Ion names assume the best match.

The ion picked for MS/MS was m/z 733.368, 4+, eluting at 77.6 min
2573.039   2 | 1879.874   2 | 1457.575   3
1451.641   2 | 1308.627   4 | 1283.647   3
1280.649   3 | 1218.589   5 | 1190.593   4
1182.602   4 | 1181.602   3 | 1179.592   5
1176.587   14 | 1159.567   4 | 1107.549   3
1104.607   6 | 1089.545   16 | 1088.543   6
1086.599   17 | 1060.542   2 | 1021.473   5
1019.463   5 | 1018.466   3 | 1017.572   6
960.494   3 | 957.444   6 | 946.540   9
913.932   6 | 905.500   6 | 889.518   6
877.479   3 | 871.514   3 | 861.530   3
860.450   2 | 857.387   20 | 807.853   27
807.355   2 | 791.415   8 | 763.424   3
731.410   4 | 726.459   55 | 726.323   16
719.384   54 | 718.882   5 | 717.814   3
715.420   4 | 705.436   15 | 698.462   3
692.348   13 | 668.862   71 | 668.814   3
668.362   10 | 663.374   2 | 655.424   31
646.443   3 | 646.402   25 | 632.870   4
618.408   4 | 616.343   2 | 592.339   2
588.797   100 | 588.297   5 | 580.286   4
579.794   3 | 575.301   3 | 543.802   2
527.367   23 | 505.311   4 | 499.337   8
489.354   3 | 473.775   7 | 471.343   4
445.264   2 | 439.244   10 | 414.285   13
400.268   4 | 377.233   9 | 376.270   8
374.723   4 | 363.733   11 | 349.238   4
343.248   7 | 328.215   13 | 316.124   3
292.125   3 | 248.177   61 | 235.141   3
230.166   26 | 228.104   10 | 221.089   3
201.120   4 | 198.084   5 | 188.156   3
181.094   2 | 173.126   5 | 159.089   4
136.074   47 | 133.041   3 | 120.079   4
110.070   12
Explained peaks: immonium C(cam) = 133.041, immonium Y = 136.074, int(SI-CO) = 173.126, int(SI) = 201.120, int(YG) = 221.089, cleaved tag = 230.166, int(AYG) = 292.125, b1 = 343.248, y4^2 = 374.723, y1 = 376.270, b2 = 414.285, y5^2 = 439.244, y2 = 505.311, b3 = 527.367, y8-H2O^2 = 579.794, y8-NH3^2 = 580.286, y8^2 = 588.797, b4 = 655.424, a5 = 698.462, y10-NH3^2 = 717.814, y10^2 = 726.323, b5 = 726.459, y4-NH3 = 731.410, y11^2 = 807.853, y12^2 = 857.387, y5-NH3 = 860.450, a6 = 861.530, b6-H2O = 871.514, y5 = 877.479, b6 = 889.518, y13^2 = 913.932, b7 = 946.540, y14^2 = 957.444, b8 = 1017.572, y16^2 = 1021.473, b9-H2O = 1086.599, b9 = 1104.607, y8-NH3 = 1159.567, y8 = 1176.587, y10 = 1451.641
Likeliest peptide: [TMT6plex]-LAIQAYGASIVYC[Carbamidomethyl]DPSDESREK[TMT6plex] (near certain)
Molecular formula: C122[13C]8H206N30[15N]2O42S
Intensity explained: 51%
Backbone bonds with an ion: 17 of 21
Organism: Mus musculus
Observed mass: 2929.443 Da
Residues the ladder does not order: C13-D14, P15-D17, S19-R20

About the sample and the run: In terms of species, the sample is from Mus musculus. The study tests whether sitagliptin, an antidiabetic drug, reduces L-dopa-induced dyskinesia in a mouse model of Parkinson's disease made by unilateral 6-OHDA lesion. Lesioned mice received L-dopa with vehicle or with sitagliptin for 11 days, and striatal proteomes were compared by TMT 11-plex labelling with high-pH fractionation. Conditions of this sample: run type: fraction series; material: striatum; mixed conditions: vehicle + L-dopa and sitagliptin + L-dopa; fraction: fraction 07. Proteolysis was carried out with trypsin. Precursors were fragmented using HCD; instrument: Orbitrap Exploris 240.